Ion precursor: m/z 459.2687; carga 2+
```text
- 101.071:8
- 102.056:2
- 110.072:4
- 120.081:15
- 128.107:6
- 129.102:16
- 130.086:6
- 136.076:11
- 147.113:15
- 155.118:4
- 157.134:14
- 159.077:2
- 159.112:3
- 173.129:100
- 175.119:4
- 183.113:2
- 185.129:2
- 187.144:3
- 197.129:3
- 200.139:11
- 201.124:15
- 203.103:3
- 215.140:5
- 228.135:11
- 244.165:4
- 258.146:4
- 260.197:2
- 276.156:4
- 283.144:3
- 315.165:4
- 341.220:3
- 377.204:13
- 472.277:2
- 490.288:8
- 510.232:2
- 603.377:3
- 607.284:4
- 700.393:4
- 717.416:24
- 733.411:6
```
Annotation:
y_1: 147.113
y_2: 276.156
y_3: 377.204
y_4: 490.288
y_5: 603.377
y_6: 717.416
b_2: 201.124
b_3: 315.165
y_1-H2O: 129.102
y_1-NH3: 130.086
y_2-H2O: 258.146
y_4-H2O: 472.277
y_6-NH3: 700.393
b_2-H2O: 183.113
a_2: 173.129
internal-LT-CO: 187.144
internal-LT-H2O: 197.129
internal-NI-CO: 200.139
internal-LT: 215.140
internal-NI: 228.135
internal-NIL: 341.220
Imm-E: 102.056
Sequence: TVNILTEK [99%]
PTMs: none; Calculated mass: 916.5229 Da; Mass error: -0.1 ppm; Explained intensity: 73%; Bonds covered: 6 of 7; Protein: HTH-type transcriptional regulator GanR (ganR, O07008); Location: 160-167; Precursor neutral mass: 916.523 Da; Residues the ladder does not order: T1-V2

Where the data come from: The sample is from Bacillus subtilis subsp. subtilis str. 168. Sample conditions: strain: 168. For digestion, trypsin was used. The mass spectrometer was Q Exactive.